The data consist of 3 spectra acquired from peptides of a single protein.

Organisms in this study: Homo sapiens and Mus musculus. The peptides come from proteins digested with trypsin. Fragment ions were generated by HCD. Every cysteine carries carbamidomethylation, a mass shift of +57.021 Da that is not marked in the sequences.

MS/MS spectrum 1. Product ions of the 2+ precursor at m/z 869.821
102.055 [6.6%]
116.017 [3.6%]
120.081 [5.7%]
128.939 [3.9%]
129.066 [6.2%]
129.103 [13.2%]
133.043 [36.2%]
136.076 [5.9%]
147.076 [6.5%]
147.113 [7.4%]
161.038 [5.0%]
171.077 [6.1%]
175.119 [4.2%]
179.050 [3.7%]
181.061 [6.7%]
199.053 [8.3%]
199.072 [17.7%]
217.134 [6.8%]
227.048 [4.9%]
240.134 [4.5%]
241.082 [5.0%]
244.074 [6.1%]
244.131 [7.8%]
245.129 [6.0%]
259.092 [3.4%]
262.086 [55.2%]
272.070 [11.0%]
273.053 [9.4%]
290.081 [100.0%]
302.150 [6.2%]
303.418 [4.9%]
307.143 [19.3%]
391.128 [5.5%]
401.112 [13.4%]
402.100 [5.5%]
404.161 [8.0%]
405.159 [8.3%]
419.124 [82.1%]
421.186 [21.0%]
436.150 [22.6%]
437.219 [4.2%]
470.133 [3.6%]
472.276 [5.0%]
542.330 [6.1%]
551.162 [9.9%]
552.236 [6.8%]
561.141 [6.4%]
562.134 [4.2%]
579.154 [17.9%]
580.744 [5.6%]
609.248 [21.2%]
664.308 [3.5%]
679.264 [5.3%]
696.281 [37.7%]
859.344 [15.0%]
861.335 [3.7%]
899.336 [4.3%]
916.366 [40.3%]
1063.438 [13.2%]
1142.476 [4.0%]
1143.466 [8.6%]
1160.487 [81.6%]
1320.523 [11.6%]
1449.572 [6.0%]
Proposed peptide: CEECPFGYSGMNCK [99%]
Peaks accounted for: 102.055 is Imm-E; 120.081 is Imm-F; 129.103 is y1-H2O; 133.043 is a1; 136.076 is Imm-Y; 147.113 is y1; 217.134 is int PF-CO; 241.082 is int EE-H2O; 245.129 is int PF; 259.092 is int EE; 262.086 is a2; 272.070 is b2-H2O; 290.081 is b2; 302.150 is int PFG; 307.143 is y2; 391.128 is a3; 401.112 is b3-H2O; 404.161 is y3-NH3; 405.159 is int CPF; 419.124 is b3; 421.186 is y3; 551.162 is a4; 561.141 is b4-H2O; 579.154 is b4; 580.744 is y10^2; 609.248 is y5; 696.281 is y6; 859.344 is y7; 899.336 is y8-NH3; 916.366 is y8; 1063.438 is y9; 1142.476 is y10-H2O; 1143.466 is y10-NH3; 1160.487 is y10; 1320.523 is y11; 1449.572 is y12

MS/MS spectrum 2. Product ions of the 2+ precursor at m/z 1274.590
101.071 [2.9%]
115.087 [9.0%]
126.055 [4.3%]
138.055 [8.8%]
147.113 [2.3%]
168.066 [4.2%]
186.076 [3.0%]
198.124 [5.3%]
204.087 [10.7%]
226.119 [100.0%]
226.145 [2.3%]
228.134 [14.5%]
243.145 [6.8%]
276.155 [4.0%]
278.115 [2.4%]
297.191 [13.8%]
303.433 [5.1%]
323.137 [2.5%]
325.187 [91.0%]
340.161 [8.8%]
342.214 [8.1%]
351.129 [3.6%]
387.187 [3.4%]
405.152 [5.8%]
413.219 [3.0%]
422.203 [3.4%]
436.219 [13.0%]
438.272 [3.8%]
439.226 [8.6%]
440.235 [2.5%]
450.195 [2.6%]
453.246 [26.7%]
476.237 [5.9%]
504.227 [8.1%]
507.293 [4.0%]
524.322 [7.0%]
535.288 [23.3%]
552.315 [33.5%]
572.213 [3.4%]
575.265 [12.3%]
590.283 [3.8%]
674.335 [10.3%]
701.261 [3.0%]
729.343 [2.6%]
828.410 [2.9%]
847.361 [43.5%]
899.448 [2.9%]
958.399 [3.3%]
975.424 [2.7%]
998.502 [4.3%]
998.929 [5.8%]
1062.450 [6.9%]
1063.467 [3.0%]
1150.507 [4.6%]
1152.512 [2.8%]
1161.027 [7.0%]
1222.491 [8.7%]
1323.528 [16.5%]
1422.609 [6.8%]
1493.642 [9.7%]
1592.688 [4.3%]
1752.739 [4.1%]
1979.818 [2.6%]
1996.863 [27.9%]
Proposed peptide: LNPQVPFCVAVTCSQPCNAEEK [99%]
Peaks accounted for: 101.071 is Imm-Q; 147.113 is y1; 198.124 is int PQ-CO; 226.119 is int PQ; 228.134 is b2; 276.155 is y2; 297.191 is a3; 325.187 is b3; 340.161 is int NPQ; 387.187 is y3-H2O; 436.219 is b4-NH3; 453.246 is b4; 476.237 is y4; 504.227 is int VPFC; 524.322 is a5; 535.288 is b5-NH3; 552.315 is b5; 572.213 is int PCNAE; 575.265 is int PFCVA; 590.283 is y5; 674.335 is int PFCVAV; 701.261 is int PCNAEE; 729.343 is int PQVPFC; 847.361 is y7; 958.399 is y8-NH3; 975.424 is y8; 998.929 is y17^2; 1062.450 is y9; 1152.512 is y20-NH3^2; 1161.027 is y20^2; 1222.491 is y10; 1323.528 is y11; 1422.609 is y12; 1493.642 is y13; 1592.688 is y14; 1752.739 is y15; 1979.818 is y17-NH3; 1996.863 is y17

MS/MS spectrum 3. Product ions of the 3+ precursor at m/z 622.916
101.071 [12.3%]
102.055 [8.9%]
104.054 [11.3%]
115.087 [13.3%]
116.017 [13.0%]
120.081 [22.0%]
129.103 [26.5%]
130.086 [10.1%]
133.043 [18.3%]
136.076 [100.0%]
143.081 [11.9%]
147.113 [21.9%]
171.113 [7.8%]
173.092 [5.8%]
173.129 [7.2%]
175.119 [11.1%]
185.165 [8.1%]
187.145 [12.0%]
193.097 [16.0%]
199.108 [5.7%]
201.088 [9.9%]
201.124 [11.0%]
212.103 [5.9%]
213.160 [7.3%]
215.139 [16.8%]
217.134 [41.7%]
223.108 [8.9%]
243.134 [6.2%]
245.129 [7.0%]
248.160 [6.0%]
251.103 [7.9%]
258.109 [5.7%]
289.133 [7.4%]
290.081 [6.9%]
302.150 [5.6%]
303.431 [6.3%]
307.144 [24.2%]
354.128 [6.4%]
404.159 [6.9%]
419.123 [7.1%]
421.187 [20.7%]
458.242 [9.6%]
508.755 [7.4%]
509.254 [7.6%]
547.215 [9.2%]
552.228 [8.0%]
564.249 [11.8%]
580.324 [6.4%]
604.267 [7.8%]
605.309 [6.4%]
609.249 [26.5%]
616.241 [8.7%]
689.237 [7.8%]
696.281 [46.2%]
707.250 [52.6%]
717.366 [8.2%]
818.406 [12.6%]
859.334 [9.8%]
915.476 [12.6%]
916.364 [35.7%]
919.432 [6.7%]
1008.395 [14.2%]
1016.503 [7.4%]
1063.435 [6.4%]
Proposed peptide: KCEECPFGYSGMNCK [99%]
Peaks accounted for: 102.055 is Imm-E; 104.054 is Imm-M; 120.081 is Imm-F; 129.103 is y1-H2O; 130.086 is y1-NH3; 133.043 is Imm-C(cam); 136.076 is Imm-Y; 147.113 is y1; 217.134 is int PF-CO; 223.108 is int YS-CO; 245.129 is int PF; 251.103 is int YS; 289.133 is b2; 290.081 is int CE; 302.150 is int PFG; 307.144 is y2; 354.128 is b5^2; 404.159 is y3-NH3; 419.123 is int CEE; 421.187 is y3; 547.215 is b4; 552.228 is y4; 609.249 is y5; 689.237 is b5-H2O; 696.281 is y6; 707.250 is b5; 916.364 is y8; 1008.395 is b8; 1063.435 is y9

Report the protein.
Mucin-13 (Muc13, P19467, Mus musculus).

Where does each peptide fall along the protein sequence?
LNPQVPFCVAVTCSQPCNAEEK (417-438), KCEECPFGYSGMNCK (465-479), CEECPFGYSGMNCK (466-479).

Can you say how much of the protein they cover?
37 of its 573 residues (6%).